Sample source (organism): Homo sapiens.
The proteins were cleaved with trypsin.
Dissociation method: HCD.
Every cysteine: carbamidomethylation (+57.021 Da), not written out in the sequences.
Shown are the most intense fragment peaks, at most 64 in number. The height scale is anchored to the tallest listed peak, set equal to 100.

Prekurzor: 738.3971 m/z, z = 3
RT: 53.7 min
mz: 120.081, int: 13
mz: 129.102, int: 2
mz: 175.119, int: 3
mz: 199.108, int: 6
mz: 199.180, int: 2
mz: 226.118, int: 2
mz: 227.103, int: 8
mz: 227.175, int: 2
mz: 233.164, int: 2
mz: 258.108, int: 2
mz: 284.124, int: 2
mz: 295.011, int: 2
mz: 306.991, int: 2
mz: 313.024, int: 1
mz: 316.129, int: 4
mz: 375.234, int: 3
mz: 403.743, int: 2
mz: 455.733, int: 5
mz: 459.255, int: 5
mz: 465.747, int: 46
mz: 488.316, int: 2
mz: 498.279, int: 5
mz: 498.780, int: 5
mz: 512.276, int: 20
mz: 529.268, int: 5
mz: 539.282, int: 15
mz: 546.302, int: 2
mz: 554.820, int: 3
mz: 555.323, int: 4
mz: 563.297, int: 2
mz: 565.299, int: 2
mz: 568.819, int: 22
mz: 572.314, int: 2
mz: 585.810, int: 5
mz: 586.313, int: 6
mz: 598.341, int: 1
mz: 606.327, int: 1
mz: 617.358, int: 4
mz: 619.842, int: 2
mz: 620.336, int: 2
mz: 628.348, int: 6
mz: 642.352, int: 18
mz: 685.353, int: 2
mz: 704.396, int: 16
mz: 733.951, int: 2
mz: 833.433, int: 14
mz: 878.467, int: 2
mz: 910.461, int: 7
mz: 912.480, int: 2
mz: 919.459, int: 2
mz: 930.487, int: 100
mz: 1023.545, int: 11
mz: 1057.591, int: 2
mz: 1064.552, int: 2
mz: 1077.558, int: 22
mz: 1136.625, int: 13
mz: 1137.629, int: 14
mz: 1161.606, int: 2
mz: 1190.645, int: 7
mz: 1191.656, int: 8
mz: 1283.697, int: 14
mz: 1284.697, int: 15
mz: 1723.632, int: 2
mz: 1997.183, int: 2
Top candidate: KKSDPEGPALLFPESELSIR
Posterior probability: 99%
Modified residues: none | Formula: C99H161N25O32 | Monoisotopic mass: 2212.1739 Da | Bond coverage: 13 of 19 | Stretches of unproven order: S3-D4, P5-E6, G7-A9, S18-I19
Marked peaks: {"immonium F": 120.081, "b2 2+": 129.102, "y1": 175.119, "int PE-CO": 199.108, "int LL-CO": 199.180, "int GPA": 226.118, "int PE": 227.103, "int LL": 227.175, "int PEG": 284.124, "y3": 375.234, "b9 2+": 455.733, "b4": 459.255, "y8 2+": 465.747, "y4": 488.316, "b10 2+": 512.276, "y9 2+": 539.282, "int PEGPAL": 565.299, "b11 2+": 568.819, "y5": 617.358, "b12 2+": 642.352, "b6": 685.353, "y6": 704.396, "y7": 833.433, "b9": 910.461, "y8-H2O": 912.480, "y8": 930.487, "b10": 1023.545, "y9": 1077.558, "b11": 1136.625, "b11 13C": 1137.629, "y10": 1190.645, "y10 13C": 1191.656, "b12": 1283.697, "b12 13C": 1284.697}